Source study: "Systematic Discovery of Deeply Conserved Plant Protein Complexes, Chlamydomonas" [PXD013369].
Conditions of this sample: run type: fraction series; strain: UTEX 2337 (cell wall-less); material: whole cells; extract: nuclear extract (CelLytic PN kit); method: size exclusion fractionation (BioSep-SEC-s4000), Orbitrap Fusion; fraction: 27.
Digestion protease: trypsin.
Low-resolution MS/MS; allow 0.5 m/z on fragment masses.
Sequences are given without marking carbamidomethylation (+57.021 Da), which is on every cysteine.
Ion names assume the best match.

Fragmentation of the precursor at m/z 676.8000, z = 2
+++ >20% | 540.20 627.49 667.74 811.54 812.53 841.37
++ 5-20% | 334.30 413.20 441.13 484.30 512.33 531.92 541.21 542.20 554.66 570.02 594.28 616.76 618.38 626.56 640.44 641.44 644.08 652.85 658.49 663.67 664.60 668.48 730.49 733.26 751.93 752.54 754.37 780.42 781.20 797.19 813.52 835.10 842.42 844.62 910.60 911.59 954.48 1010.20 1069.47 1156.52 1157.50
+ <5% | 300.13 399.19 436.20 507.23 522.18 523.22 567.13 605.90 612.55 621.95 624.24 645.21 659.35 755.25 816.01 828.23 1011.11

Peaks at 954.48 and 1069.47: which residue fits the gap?
The gap equals 114.99 and corresponds to aspartate (D), which has a residue mass of 115.03.

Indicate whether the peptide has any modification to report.
Negative.

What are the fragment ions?
399.19: b4 | 436.20: y3 | 484.30: a5 | 507.23: y4 | 512.33: b5 | 594.28: y5 | 627.49: y11++ | 667.74: parent-H2O++ | 754.37: y6 | 755.25: y6 isotope | 841.37: y7 | 842.42: y7 isotope | 954.48: y8 | 1069.47: y9 | 1156.52: y10 | 1157.50: y10 isotope

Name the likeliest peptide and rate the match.
VPSDLSCSATCR (confidence 0.99)

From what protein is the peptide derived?
HECT-type E3 ubiquitin transferase (CHLRE_07g312900v5, A0A2K3DIG8), residues 1466 to 1477.

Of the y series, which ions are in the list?
y3, y4, y5, y6, y7, y8, y9, y10 and y11.

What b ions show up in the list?
b4 and b5.